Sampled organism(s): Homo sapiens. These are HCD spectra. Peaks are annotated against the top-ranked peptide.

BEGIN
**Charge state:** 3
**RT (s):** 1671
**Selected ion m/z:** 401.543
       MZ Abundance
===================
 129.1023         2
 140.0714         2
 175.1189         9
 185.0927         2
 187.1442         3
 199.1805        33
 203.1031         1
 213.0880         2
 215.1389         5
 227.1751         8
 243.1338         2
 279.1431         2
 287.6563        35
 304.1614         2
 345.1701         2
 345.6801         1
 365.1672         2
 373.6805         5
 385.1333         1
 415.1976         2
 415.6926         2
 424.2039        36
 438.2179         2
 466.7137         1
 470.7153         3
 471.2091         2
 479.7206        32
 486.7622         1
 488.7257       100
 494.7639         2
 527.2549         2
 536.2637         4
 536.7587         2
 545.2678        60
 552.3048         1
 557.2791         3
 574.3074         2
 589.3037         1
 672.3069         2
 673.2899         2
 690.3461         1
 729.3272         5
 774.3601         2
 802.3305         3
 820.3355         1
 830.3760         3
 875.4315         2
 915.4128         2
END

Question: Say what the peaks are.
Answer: 175.1189 y1 +R, 304.1614 y2 +E, 574.3074 y4 +NR, 287.6563 y4 2+, 345.1701 y5 2+ +D, 373.6805 y6 2+ +G, 424.2039 y7 2+ +T, 488.7257 y8 2+ +E, 545.2678 y9 2+ +L, 227.1751 b2 +LL, 557.2791 y4-NH3, 279.1431 y4-NH3 2+, 672.3069 y5-NH3, 729.3272 y6-NH3, 365.1672 y6-NH3 2+, 830.3760 y7-NH3, 415.1976 y7-H2O 2+, 415.6926 y7-NH3 2+, 479.7206 y8-H2O 2+, 536.2637 y9-H2O 2+, 536.7587 y9-NH3 2+, 199.1805 a2, 215.1389 LE-CO internal, 243.1338 LE internal

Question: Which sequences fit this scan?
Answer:
  LLETGDNRER (0.99)

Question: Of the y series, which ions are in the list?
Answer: y1, y2, y4, y5, y6, y7, y8 and y9.

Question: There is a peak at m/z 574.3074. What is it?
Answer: The ion observed at m/z 574.3074 is y4. It represents the last 4 residues (NRER), charge 1+.